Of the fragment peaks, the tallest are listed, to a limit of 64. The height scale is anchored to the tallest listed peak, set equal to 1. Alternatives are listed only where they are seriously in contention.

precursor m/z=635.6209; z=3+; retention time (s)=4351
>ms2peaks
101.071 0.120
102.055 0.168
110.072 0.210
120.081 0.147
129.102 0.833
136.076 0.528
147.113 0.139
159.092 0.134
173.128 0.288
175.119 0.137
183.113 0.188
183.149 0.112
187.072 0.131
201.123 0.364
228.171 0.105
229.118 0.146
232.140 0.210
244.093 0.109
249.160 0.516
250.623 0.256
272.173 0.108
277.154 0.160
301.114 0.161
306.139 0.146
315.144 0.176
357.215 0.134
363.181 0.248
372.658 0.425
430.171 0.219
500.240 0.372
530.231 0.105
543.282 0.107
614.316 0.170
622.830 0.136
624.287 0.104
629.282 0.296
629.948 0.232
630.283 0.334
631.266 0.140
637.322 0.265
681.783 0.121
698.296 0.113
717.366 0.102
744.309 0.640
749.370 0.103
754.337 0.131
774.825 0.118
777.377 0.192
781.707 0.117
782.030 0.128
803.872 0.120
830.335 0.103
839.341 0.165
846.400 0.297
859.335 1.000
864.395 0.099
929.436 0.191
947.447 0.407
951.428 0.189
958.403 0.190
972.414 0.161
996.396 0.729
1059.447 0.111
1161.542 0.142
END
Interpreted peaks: 859.335 (y7), 744.309 (y6), 372.658 (y6++), 947.447 (b8), 500.240 (y4), 201.123 (internal TV), 630.283 (precursor-NH3+++ M+1), 846.400 (b7), 629.282 (y5), 173.128 (internal TV-CO), 250.623 (y4++), 363.181 (y3), 629.948 (precursor-NH3+++), 430.171 (y7++), 110.072 (immonium H), 232.140 (y2), 929.436 (b8-H2O), 958.403 (y8), 183.113 (internal TV-H2O), 315.144 (y5++), 102.055 (immonium E), 839.341 (y14++), 229.118 (internal VE), 306.139 (y5-H2O++), 1161.542 (b10), 175.119 (y1), 357.215 (b3), 159.092 (immonium W), 681.783 (y12++), 774.825 (y13++), 1059.447 (y9), 530.231 (y9++), 228.171 (b2), 830.335 (y14-H2O++)
Suggested sequence: KVEWTSDTVDN[+0.9840]EHMGR (confidence 99%)
Mods: deamidation on N11
Chemical formula: C79H121N23O30S
Calculated mass: 1903.8370 Da
From protein: E3 ubiquitin-protein ligase PPP1R11 (PPP1R11, O60927)
Organism: Homo sapiens

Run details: Sample species: Homo sapiens. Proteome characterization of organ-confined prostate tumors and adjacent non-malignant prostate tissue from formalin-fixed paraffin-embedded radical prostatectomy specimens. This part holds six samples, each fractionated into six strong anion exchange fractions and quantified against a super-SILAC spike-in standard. Conditions of this sample: material: prostate tissue, FFPE radical prostatectomy; extract: whole cell protein extract, FASP digest; method: super-SILAC spike-in, SAX fractionation, Q Exactive. The enzyme used for digestion was trypsin. MS/MS fragmentation: HCD.